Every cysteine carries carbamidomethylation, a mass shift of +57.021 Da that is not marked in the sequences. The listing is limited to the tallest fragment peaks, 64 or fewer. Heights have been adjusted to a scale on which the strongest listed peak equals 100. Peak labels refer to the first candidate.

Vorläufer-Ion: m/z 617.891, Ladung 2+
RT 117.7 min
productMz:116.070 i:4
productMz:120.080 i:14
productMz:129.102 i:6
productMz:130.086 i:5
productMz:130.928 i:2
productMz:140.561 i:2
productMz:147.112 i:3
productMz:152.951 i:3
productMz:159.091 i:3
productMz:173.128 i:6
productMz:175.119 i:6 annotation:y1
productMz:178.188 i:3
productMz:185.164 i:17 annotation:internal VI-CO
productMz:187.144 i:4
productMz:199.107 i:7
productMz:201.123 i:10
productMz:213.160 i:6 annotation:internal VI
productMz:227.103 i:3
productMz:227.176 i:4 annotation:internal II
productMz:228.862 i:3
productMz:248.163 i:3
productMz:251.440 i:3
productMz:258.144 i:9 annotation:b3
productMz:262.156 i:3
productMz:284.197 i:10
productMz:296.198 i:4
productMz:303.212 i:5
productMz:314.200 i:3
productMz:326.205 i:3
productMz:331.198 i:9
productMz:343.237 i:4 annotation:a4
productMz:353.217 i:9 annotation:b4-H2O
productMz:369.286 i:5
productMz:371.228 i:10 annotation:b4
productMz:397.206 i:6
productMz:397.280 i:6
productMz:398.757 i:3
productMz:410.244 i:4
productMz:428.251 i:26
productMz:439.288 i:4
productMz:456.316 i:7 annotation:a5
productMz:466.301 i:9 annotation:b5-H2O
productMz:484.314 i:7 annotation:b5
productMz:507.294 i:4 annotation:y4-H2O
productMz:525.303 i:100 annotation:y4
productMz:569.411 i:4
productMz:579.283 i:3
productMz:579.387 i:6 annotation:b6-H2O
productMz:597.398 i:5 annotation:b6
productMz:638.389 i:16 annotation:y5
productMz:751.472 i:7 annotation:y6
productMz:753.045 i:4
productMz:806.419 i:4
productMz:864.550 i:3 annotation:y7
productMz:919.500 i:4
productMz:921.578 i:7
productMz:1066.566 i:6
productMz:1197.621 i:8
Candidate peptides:
1. ASVIIIIRGHR: 98%
PTMs: none
Formula: C55H99N19O13
Explained intensity: 51%
Backbone bonds with an ion: 6 of 10
Specificity: one end was not made by the enzyme

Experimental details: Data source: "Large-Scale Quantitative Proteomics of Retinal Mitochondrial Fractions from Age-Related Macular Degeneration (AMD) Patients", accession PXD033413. Material from Homo sapiens was analysed. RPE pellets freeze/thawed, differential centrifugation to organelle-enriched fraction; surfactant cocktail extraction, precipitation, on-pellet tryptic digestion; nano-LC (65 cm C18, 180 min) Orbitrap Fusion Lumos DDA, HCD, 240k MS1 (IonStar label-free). Sample conditions: material: retinal pigment epithelium, organelle-enriched fraction; clinical group: no AMD (Minnesota Grading System stage 1). The proteins underwent trypsin digestion. Data acquired on Orbitrap Fusion Lumos.